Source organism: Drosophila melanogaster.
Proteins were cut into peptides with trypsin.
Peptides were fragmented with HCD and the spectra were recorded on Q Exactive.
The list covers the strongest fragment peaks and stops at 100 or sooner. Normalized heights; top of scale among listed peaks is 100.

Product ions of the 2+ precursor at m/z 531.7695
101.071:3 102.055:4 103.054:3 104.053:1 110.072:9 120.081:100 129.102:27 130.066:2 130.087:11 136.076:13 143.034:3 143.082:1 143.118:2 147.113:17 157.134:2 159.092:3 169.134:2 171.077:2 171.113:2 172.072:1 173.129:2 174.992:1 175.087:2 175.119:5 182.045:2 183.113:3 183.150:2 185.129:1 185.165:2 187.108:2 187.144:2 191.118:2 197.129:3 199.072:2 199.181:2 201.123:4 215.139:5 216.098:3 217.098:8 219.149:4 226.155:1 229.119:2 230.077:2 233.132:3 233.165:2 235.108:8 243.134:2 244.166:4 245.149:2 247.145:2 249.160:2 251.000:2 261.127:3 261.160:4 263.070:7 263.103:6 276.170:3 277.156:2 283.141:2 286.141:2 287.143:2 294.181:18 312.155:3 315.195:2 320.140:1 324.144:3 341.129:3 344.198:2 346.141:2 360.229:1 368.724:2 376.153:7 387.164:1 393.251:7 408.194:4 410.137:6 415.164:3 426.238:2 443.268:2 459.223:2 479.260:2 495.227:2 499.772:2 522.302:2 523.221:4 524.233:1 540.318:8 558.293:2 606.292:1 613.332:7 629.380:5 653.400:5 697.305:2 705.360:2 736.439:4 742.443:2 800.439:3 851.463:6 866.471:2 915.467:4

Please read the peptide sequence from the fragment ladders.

Precursor m/z = 531.7695, charge = 2+, neutral mass = 1061.524 Da.

For the y series, read from the C-terminus and start from water plus a proton (19.018):
y1 147.113: +128.095 = K
y2 294.181: +147.068 = F
y3 393.251: +99.070 = V
y4 540.318: +147.067 = F
y5 653.400: +113.082 = L/I
y6 800.439: +147.039 = M(+15.99)
y7 915.467: +115.028 = D
Last y ion to whole peptide (MH+): 147.06 = F

b ladder from the N-terminus, baseline proton = 1.007:
b2 263.103: +262.096 = a gap (could be D + F, or M + M, in either order)
b3 410.137: +147.034 = M(+15.99)
b4 523.221: +113.084 = L/I

The spectrum matches FDM(+15.99)IFVFK, whose calculated mass is 1061.526 Da. Telling L from I takes more than these masses.

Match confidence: almost certain
Interpreted peaks:
- M immonium, 104.053
- F immonium, 120.081
- y1-H2O+, 129.102
- y1-NH3+, 130.087
- y1+, 147.113
- int FV-CO, 219.149
- int M(+15.99)I-CO, 233.132
- int IF-CO, 233.165
- a2+, 235.108
- int FV, 247.145
- int M(+15.99)I, 261.127
- int IF, 261.160
- int DM(+15.99), 263.070
- b2+, 263.103
- y2-H2O+, 276.170
- y2-NH3+, 277.156
- y2+, 294.181
- b3-CH4SO+, 346.141
- int IFV, 360.229
- int DM(+15.99)I, 376.153
- y3+, 393.251
- int M(+15.99)IF, 408.194
- b3+, 410.137
- b4-CH4SO+, 459.223
- a4+, 495.227
- precursor-CH4SO++, 499.772
- b4+, 523.221
- y4+, 540.318
- b5-CH4SO+, 606.292
- y5+, 653.400
- b6-CH4SO+, 705.360
- y6-CH4SO+, 736.439
- y6+, 800.439
- y7-CH4SO+, 851.463
- y7+, 915.467